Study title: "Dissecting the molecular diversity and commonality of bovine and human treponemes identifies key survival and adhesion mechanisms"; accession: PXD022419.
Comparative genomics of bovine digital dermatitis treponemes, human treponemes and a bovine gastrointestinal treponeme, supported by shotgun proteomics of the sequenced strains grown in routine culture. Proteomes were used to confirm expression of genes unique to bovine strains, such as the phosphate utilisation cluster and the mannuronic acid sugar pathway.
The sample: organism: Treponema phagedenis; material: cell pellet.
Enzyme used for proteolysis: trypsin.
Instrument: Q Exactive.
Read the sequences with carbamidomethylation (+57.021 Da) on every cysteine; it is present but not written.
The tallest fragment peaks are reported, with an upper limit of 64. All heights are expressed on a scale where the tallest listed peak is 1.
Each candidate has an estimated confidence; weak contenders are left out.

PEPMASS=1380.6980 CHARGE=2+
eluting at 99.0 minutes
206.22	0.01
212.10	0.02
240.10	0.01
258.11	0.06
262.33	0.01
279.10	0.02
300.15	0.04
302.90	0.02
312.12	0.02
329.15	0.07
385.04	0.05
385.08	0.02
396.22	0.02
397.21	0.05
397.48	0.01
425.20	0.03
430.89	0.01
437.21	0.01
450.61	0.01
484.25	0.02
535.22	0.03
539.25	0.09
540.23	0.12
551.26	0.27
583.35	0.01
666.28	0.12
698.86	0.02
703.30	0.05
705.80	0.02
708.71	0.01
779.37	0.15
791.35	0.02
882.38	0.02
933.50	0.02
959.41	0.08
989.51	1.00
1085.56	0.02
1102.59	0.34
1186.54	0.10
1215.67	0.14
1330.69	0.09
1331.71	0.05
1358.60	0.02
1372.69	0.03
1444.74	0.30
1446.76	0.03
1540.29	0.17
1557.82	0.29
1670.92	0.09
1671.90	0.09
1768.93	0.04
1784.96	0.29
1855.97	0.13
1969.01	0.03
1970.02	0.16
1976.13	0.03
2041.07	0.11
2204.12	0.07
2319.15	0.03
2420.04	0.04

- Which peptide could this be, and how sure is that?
  QEAIDYANANLLNDILPILDNFDR [99%]

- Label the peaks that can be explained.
  - b2-H2O+, 240.10
- b2+, 258.11
- internal DY, 279.10
- internal AID, 300.15
- b3-NH3+, 312.12
- b3+, 329.15
- b4-NH3+, 425.20
- y3+, 437.21
- b5-H2O+, 539.25
- b5-NH3+, 540.23
- y4+, 551.26
- y5+, 666.28
- b6-NH3+, 703.30
- y6+, 779.37
- b7+, 791.35
- b9-NH3+, 959.41
- y8+, 989.51
- y9-NH3+, 1085.56
- y9+, 1102.59
- b11-NH3+, 1186.54
- y10+, 1215.67
- y11+, 1330.69
- y12+, 1444.74
- y13+, 1557.82
- y14+, 1670.92
- y15+, 1784.96
- y16+, 1855.97
- y17+, 1970.02
- y18+, 2041.07
- y19+, 2204.12
- y20+, 2319.15

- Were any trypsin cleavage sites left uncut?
  No.